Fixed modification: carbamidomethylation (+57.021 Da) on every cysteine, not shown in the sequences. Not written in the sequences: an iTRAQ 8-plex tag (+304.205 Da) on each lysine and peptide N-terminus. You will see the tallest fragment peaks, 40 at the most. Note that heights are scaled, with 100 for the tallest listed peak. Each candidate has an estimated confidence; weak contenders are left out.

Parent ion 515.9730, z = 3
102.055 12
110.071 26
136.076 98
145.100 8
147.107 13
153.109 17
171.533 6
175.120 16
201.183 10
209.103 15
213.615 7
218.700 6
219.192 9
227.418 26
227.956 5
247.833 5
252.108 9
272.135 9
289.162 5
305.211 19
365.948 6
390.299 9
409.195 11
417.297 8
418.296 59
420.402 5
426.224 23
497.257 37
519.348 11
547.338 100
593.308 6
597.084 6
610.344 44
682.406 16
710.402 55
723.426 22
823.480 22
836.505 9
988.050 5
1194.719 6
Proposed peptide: LEYLLLAHNR
P(correct): 99%
PTMs: only the fixed ones | Elemental formula: C64[13C]7H116N19[15N]O18 | Calculated mass: 1544.8982 Da | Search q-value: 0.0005 | Neutral mass: 1544.897 Da
Peaks accounted for: imm. E = 102.055 | imm. H = 110.071 | imm. Y = 136.076 | y1 = 175.120 | int(AH) = 209.103 | y3++ = 213.615 | int(HN) = 252.108 | y2-NH3 = 272.135 | y2 = 289.162 | tag ion = 305.211 | a1 = 390.299 | y3-NH3 = 409.195 | b1 = 418.296 | y3 = 426.224 | y4 = 497.257 | a2 = 519.348 | b2 = 547.338 | y5-NH3 = 593.308 | y5 = 610.344 | a3 = 682.406 | b3 = 710.402 | y6 = 723.426 | b4 = 823.480 | y7 = 836.505

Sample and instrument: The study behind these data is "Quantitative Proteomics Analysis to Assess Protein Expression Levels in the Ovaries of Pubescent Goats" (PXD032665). Taxon: Capra hircus. Recorded for this sample: strain: Anhui white goat; material: ovary; itraq mix: prepubertal and pubertal ovaries. Cleavage enzyme: trypsin. Spectra from Q Exactive HF.